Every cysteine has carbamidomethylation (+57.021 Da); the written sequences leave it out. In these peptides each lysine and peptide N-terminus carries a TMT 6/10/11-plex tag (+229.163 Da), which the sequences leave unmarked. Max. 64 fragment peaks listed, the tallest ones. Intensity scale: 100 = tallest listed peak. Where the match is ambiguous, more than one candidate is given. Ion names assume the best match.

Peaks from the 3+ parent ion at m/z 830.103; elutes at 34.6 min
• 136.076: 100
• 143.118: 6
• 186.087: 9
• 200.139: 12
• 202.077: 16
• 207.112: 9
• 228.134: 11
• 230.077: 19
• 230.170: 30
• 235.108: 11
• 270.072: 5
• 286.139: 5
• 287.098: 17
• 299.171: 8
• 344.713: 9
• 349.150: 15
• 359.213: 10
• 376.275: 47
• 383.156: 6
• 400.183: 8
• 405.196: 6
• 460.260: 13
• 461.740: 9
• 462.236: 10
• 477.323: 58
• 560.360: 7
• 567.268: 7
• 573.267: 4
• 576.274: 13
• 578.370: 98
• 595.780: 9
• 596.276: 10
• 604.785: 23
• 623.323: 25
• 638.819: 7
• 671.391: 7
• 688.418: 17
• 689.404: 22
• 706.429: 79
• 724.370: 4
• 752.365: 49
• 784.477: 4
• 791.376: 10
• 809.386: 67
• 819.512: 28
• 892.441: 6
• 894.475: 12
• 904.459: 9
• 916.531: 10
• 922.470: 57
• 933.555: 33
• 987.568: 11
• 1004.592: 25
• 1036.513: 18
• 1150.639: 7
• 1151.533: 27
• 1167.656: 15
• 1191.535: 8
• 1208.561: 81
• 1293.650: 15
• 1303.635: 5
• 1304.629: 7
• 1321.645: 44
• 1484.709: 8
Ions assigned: 376.275 = y1 | 477.323 = y2 | 578.370 = y3 | 706.429 = y4 | 819.512 = y5 | 933.555 = y6 | 1004.592 = y7 | 1167.656 = y8 | 359.213 = b1 | 460.260 = b2 | 623.323 = b3 | 752.365 = b4 | 809.386 = b5 | 922.470 = b6 | 1036.513 = b7 | 1151.533 = b8 | 1208.561 = b9 | 1321.645 = b10 | 1484.709 = b11 | 560.360 = y3-H2O | 688.418 = y4-H2O | 689.404 = y4-NH3 | 344.713 = y4-H2O^2+ | 916.531 = y6-NH3 | 987.568 = y7-NH3 | 1150.639 = y8-NH3 | 791.376 = b5-H2O | 904.459 = b6-H2O | 1191.535 = b9-NH3 | 1303.635 = b10-H2O | 1304.629 = b10-NH3 | 724.370 = a4 | 894.475 = a6 | 1293.650 = a10 | 186.087 = AN internal | 200.139 = LN-CO internal | 207.112 = YA-CO internal | 228.134 = LN internal | 230.077 = ND internal | 235.108 = YA internal | 286.139 = DGL internal | 287.098 = NDG internal | 299.171 = ANL internal | 349.150 = YAN internal | 400.183 = GLND internal | 462.236 = LYAN internal | 136.076 = imm. Y | 230.170 = intact tag
Best match: ETYEGLNDGLYANLQTTK, probability 0.99
Chemical formula: C104[13C]8H176N24[15N]2O37
Monoisotopic mass: 2487.2899 Da
Share of listed intensity explained: 90%
Bonds covered: 17 of 17
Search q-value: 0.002
Observed mass: 2487.287 Da
Stretches of unproven order: none

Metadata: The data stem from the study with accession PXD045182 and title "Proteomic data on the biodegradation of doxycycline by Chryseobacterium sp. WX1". The sample was prepared from Chryseobacterium sp. P567. Proteolytic enzyme: trypsin. The peptide ions were fragmented by HCD; the mass spectrometer was Orbitrap Exploris 480.